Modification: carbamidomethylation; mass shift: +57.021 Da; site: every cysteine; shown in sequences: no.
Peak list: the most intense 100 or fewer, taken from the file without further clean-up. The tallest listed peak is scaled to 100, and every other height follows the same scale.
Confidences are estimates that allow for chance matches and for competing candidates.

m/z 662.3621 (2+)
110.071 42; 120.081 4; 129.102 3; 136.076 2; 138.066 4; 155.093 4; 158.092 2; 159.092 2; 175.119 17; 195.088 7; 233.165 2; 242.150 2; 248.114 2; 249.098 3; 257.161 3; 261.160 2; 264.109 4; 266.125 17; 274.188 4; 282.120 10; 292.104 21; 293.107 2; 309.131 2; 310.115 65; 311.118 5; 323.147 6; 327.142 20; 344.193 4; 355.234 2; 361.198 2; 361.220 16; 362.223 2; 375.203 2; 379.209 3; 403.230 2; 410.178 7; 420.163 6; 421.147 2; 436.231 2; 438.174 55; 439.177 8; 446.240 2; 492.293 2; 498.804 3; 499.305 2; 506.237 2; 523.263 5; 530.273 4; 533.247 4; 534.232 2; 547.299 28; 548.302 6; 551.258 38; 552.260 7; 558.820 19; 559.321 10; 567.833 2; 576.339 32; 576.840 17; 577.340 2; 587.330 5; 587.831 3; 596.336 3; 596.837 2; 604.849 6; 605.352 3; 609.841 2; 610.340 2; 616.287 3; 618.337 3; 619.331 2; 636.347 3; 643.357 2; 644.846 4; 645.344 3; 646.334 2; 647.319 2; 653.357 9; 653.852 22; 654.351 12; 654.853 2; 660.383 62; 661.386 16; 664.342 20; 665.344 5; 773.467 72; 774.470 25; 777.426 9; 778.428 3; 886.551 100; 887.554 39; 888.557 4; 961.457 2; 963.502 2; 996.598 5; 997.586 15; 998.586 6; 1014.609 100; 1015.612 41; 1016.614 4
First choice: DGHQLILWSVR, 0.99
Elemental formula: C60H94N18O16 | Precursor error: +0.1 ppm | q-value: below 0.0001
Fragment annotation: 110.071 imm(H) | 158.092 y1-NH3 | 159.092 imm(W) | 175.119 y1 | 195.088 int(GH) | 242.150 int(QL) | 257.161 y2-NH3 | 266.125 int(HQ) | 274.188 y2 | 282.120 a3 | 292.104 b3-H2O | 293.107 b3-H2O isotope | 310.115 b3 | 311.118 b3 isotope | 323.147 int(GHQ) | 344.193 y3-NH3 | 355.234 int(QLI) | 361.220 y3 | 362.223 y3 isotope | 379.209 int(HQL) | 410.178 a4 | 420.163 b4-H2O | 421.147 b4-NH3 | 436.231 int(GHQL) | 438.174 b4 | 439.177 b4 isotope | 492.293 int(HQLI) | 498.804 y8-H2O 2+ | 499.305 y8-H2O 2+ isotope | 523.263 a5 | 530.273 y4-NH3 | 533.247 b5-H2O | 534.232 b5-NH3 | 547.299 y4 | 548.302 y4 isotope | 551.258 b5 | 552.260 b5 isotope | 576.339 y9 2+ | 576.840 y9 2+ isotope | 577.340 y9 2+ 2nd isotope | 596.336 y10-NH3 2+ | 596.837 y10-NH3 2+ isotope | 604.849 y10 2+ | 605.352 y10 2+ isotope | 636.347 a6 | 643.357 y5-NH3 | 646.334 b6-H2O | 647.319 b6-NH3 | 653.357 parent-H2O 2+ | 653.852 parent-NH3 2+ | 654.351 parent-NH3 2+ isotope | 654.853 parent-NH3 2+ 2nd isotope | 660.383 y5 | 661.386 y5 isotope | 664.342 b6 | 665.344 b6 isotope | 773.467 y6 | 774.470 y6 isotope | 777.426 b7 | 778.428 b7 isotope | 886.551 y7 | 887.554 y7 isotope | 888.557 y7 2nd isotope | 963.502 b8 | 996.598 y8-H2O | 997.586 y8-NH3 | 998.586 y8-NH3 isotope | 1014.609 y8 | 1015.612 y8 isotope | 1016.614 y8 2nd isotope

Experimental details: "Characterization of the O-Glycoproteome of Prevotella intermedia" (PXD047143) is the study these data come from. Material from Prevotella intermedia ATCC 25611 = DSM 20706 was analysed. Conditions of this sample: strain: ATCC 25611. Proteolytic enzyme: trypsin. The instrument used was Orbitrap Fusion Lumos.